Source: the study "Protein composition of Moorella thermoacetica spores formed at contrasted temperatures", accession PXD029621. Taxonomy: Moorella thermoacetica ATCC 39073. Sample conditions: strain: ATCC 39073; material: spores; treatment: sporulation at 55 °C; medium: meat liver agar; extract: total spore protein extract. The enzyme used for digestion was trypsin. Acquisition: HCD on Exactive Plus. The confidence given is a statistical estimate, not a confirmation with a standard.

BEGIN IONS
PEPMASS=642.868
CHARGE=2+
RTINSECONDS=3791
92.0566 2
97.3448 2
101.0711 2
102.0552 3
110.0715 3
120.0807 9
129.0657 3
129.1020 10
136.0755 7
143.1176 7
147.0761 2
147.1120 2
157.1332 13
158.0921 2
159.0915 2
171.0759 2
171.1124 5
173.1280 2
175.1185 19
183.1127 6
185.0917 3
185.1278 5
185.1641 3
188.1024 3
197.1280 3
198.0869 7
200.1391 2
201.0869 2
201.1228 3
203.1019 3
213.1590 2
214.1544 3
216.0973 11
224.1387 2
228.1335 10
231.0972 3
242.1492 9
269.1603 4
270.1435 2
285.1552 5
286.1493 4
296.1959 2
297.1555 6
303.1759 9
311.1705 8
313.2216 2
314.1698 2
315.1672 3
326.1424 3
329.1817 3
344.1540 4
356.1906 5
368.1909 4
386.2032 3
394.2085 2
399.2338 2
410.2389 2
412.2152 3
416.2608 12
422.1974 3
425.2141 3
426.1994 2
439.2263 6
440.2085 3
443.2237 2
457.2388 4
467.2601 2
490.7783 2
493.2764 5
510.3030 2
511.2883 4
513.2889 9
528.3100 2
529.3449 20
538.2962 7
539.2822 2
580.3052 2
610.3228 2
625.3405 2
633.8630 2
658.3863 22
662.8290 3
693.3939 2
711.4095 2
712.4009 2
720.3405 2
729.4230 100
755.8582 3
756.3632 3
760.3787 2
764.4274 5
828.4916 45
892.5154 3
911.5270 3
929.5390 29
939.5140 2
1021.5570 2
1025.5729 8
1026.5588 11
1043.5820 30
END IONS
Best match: AGINTVAELLQR
Reliability: high, 99%
Next best: none close
Modifications: none
Chemical formula: C55H97N17O18
Calculated monoisotopic mass: 1283.7197 Da
Share of listed intensity explained: 75%
Precursor neutral mass: 1283.721 Da
Peak identities:
101.0711: a2
102.0552: imm E
129.0657: b2
143.1176: int GI-CO
158.0921: y1-NH3
171.1124: int GI
173.1280: int TV-CO
175.1185: y1
183.1127: int TV-H2O
188.1024: int NT-CO
198.0869: int NT-H2O
200.1391: int IN-CO
201.0869: int AE
201.1228: int TV
214.1544: a3
216.0973: int NT
224.1387: b3-H2O
228.1335: int IN
242.1492: b3
285.1552: int GIN
286.1493: y2-NH3
297.1555: int NTV-H2O
303.1759: y2
311.1705: int INT-H2O
314.1698: int AEL
315.1672: int NTV
329.1817: int INT
356.1906: b4
386.2032: int GINT
399.2338: y3-NH3
416.2608: y3
439.2263: b5-H2O
440.2085: b5-NH3
457.2388: b5
513.2889: y9-H2O^2+
529.3449: y4
538.2962: b6-H2O
539.2822: b6-NH3
610.3228: b7-NH3
633.8630: prec-H2O^2+
658.3863: y5
711.4095: y6-H2O
712.4009: y6-NH3
729.4230: y6
828.4916: y7
911.5270: y8-H2O
929.5390: y8
1025.5729: y9-H2O
1026.5588: y9-NH3
1043.5820: y9